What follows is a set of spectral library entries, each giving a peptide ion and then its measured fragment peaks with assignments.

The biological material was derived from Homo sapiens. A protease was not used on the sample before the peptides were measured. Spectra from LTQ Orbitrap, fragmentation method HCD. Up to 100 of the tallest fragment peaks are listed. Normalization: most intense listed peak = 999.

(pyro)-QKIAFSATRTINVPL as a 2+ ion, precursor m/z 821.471
110.07	129	?
115.09	36	?
119.08	62	?
120.08	67	immonium F
129.10	143	?
151.10	63	?
151.10	57	?
151.12	56	?
151.13	52	?
151.13	36	?
156.08	292	?
186.12	93	?
190.05	214	?
197.13	35	VP internal
212.03	56	?
226.12	64	?
229.15	999	y2
235.28	34	?
235.35	34	?
240.13	147	b2
251.63	38	?
269.16	99	?
298.14	35	?
298.17	42	?
311.17	122	NVP internal
328.22	41	y3
335.21	118	b3-18
345.35	34	?
353.22	128	b3
370.65	35	?
387.20	85	?
389.18	80	?
394.44	36	?
397.39	38	?
424.25	108	b4
425.77	34	?
543.33	57	a5
544.30	36	b10^2
552.87	36	?
566.33	184	?
571.32	63	b5
575.09	35	?
633.98	38	?
636.29	46	?
643.07	46	?
646.93	38	?
649.35	108	b12-17^2
655.91	45	?
657.86	251	b12^2
665.39	55	?
673.57	34	?
675.01	36	?
676.53	37	?
693.40	75	y13-17^2
698.38	35	b13-18^2
703.01	39	?
706.39	43	?
706.88	90	?
707.39	206	b13^2
731.53	39	?
748.37	49	?
768.08	39	?
785.93	48	?
789.95	42	?
793.16	40	?
801.36	44	?
812.41	55	?
833.91	36	?
845.37	35	?
847.44	64	?
860.12	35	?
874.42	50	?
880.33	34	?
913.54	56	y8
931.33	40	?
941.56	35	?
983.73	43	?
984.58	80	y9
986.54	43	b9
1011.55	48	?
1033.55	40	?
1058.87	42	?
1071.61	218	y10
1075.56	64	?
1102.44	37	?
1162.17	40	?
1177.29	38	?
1200.67	92	b11
1218.68	163	y11
1234.90	38	?
1249.67	38	?
1289.71	105	y12
1314.71	211	b12
1385.78	447	y13-17
1402.79	52	y13
1413.78	468	b13
1544.86	39	?
1548.60	38	?
1587.82	39	?
1620.04	35	?
ID confidence: 99%